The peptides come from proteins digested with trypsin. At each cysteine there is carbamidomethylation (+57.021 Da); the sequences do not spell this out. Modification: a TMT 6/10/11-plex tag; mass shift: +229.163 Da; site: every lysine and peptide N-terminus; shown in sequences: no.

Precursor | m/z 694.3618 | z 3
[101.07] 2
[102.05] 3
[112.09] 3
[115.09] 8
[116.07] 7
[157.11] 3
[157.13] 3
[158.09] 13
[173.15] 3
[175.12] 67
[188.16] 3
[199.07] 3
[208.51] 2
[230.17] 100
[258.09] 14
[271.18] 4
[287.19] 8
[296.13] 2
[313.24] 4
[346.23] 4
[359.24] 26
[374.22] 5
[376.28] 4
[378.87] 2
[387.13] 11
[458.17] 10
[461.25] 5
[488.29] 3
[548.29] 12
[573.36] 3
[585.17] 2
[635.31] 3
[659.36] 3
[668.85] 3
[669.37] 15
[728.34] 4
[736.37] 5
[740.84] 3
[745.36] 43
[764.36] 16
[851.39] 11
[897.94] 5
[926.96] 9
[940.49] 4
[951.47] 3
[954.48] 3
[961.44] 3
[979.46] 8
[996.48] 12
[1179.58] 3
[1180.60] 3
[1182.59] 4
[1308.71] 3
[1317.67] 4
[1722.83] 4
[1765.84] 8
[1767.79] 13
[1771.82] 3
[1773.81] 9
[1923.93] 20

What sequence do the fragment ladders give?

The precursor at m/z 694.3618 with charge 3+ has a neutral mass of 2080.064 Da.

y series, C-terminal end first, starting from the mass of water plus a proton (19.018):
y1 175.12: +156.10 = R
y3 359.24: +184.12 = a gap that may be A + L/I (this step gives no order)
y4 488.29: +129.05 = E
y6 745.36: +257.07 = a gap that may be C(+57.02) + P (this step gives no order)
The gap from the last y ion to the whole peptide (MH+) is 1335.71, which corresponds to an unread stretch

b ladder, read from the N-terminal end, beginning with a proton (1.007):
b1 287.19: +286.18 = G with the terminal +229.16
b2 374.22: +87.03 = S
b3 461.25: +87.03 = S
b4 548.29: +87.04 = S
b5 635.31: +87.02 = S
b6 764.36: +129.05 = E
b7 851.39: +87.03 = S
b8 979.46: +128.07 = Q
b 1722.83: +743.37 = an unread stretch
Last b -> MH+ - H2O (whole peptide): 340.23 = an unread stretch

The complement of y 745.36 lies 357.26 from b 979.46: K(+229.16)

These steps get as far as GSSSSESQK[gap 257.07]E[gap 184.12]R, leaving the gaps open.

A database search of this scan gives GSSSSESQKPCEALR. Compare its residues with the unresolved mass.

257.07: PC(+57.02), 257.083 by calculation
184.12: AL, 184.121 by calculation
The peptide's calculated mass is 2080.062 Da.

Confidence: 99%
Peak identities: 101.07 -> immonium Q, 102.05 -> immonium E, 112.09 -> immonium R-NH3, 157.11 -> y1-H2O, 158.09 -> y1-NH3, 175.12 -> y1, 230.17 -> intact tag, 258.09 -> internal PC, 271.18 -> y2-NH3, 287.19 -> b1, 346.23 -> a2, 359.24 -> y3, 374.22 -> b2, 387.13 -> internal PCE, 458.17 -> internal PCEA, 461.25 -> b3, 488.29 -> y4, 548.29 -> b4, 573.36 -> internal SQK, 635.31 -> b5, 659.36 -> y9++, 668.85 -> b9++, 728.34 -> y6-NH3, 736.37 -> a6, 745.36 -> y6, 764.36 -> b6, 851.39 -> b7, 897.94 -> y14++, 961.44 -> b8-H2O, 979.46 -> b8, 1722.83 -> b12